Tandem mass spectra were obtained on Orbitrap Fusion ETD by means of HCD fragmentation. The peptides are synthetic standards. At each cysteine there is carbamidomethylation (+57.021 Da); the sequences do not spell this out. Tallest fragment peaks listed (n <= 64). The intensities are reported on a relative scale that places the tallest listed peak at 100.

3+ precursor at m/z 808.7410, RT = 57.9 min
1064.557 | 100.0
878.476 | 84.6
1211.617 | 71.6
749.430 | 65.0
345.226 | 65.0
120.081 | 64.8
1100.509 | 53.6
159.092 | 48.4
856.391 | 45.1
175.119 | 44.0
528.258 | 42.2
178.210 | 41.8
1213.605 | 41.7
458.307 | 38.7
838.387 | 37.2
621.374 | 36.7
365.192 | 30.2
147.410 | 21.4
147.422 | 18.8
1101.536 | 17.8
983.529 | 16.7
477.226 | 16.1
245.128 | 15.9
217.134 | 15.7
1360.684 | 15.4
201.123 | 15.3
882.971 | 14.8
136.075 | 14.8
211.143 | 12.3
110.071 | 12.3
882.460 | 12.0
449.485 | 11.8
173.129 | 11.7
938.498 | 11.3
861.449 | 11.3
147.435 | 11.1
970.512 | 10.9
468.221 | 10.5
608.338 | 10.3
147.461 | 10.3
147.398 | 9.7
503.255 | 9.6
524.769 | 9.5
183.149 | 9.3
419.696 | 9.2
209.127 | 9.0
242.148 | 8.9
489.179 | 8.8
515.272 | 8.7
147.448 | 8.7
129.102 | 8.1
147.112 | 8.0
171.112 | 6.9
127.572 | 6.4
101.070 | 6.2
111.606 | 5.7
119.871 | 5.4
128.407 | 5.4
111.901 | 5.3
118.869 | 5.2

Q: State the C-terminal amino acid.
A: Residue: arginine (R).

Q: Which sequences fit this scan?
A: GVHAYPSGSPFLFWEQYLGLR, 0.99

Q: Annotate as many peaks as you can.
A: Imm-Q = 101.07; Imm-H = 110.07; Imm-F = 120.08; a2 = 129.10; Imm-Y = 136.08; Imm-W = 159.09; int(LG) = 171.11; y1 = 175.12; int(PF-CO) = 217.13; int(PF) = 245.13; y3 = 345.23; b4 = 365.19; b9-H2O++ = 419.70; y4 = 458.31; b10-H2O++ = 468.22; b10++ = 477.23; b5 = 528.26; y5 = 621.37; y6 = 749.43; b15++ = 838.39; b9 = 856.39; y7-NH3 = 861.45; y7 = 878.48; y8 = 1064.56; b11 = 1100.51; y9 = 1211.62; b12 = 1213.61; b13 = 1360.68

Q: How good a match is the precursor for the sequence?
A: That is an error of -2.1 ppm, since the calculated m/z is 808.7427.

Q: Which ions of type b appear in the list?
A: b4, b5, b9, b10, b11, b12, b13 and b15.